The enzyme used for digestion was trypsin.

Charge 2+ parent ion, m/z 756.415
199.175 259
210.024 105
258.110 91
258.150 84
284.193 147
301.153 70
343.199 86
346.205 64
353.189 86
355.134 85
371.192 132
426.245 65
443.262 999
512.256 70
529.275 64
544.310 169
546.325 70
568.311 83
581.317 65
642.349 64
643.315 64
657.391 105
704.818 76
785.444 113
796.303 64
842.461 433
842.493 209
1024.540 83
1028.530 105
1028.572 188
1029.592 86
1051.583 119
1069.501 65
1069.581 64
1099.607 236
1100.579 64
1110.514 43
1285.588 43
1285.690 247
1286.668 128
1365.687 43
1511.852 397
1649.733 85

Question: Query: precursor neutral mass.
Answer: 1510.815 Da; that is (m/z − 1.00728) times 2.

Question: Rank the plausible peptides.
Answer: LIGEAWGQLTPAQK
Probability correct: 0.99

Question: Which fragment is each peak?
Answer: y3 +AQK 346.205, y4 +P 443.262, y5 +T 544.310, y6 +L 657.391, y7 +Q 785.444, y8 +G 842.461, y9 +W 1028.572, y10 +A 1099.607, b3 +LIG 284.193, b10 1069.581, internal GEA 258.110, internal QLT 343.199, internal IGEA 371.192

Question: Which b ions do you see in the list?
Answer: b3 and b10.

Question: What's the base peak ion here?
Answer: The peak at m/z 443.262 is the ion y4, which here means the last 4 residues (PAQK), charge 1+.

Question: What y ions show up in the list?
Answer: y3, y4, y5, y6, y7, y8, y9 and y10.